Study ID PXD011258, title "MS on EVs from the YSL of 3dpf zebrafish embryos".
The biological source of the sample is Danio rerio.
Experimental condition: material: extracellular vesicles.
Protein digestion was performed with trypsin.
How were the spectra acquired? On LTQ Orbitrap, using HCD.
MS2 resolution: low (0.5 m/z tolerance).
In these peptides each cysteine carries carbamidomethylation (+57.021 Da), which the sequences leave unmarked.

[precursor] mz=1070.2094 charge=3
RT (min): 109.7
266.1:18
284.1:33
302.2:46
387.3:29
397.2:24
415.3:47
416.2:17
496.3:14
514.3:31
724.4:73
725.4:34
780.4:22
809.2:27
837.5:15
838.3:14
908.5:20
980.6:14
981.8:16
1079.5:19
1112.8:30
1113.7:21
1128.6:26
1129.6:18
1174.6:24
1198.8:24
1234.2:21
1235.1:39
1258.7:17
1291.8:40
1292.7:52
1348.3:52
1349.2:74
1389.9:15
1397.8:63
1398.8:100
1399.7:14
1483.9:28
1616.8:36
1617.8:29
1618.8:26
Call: [+42.0106]-TTGIVLDAGDGVTHNVPVYEGYALPHAIMR
ID confidence: 0.30
Competing matches: none
Measured neutral mass: 3207.606 Da
Identified fragments: 724.4 is y6, 1397.8 is y26++, 1348.3 is y25++, 415.3 is b4, 302.2 is b3, 1291.8 is y24++ or b25++, 1616.8 is y14, 725.4 is y6 iso1, 284.1 is b3-H2O, 514.3 is b5, 1112.8 is y20++, 1617.8 is y14 iso1, 387.3 is a4, 809.2 is y14++, 1128.6 is y10, 1198.8 is y22++, 397.2 is b4-H2O, 780.4 is y21+++, 1234.2 is y23++ or b24-H2O++, 908.5 is y8, 1129.6 is y10 iso1, 416.2 is b4 iso1, 837.5 is y7, 496.3 is b5-H2O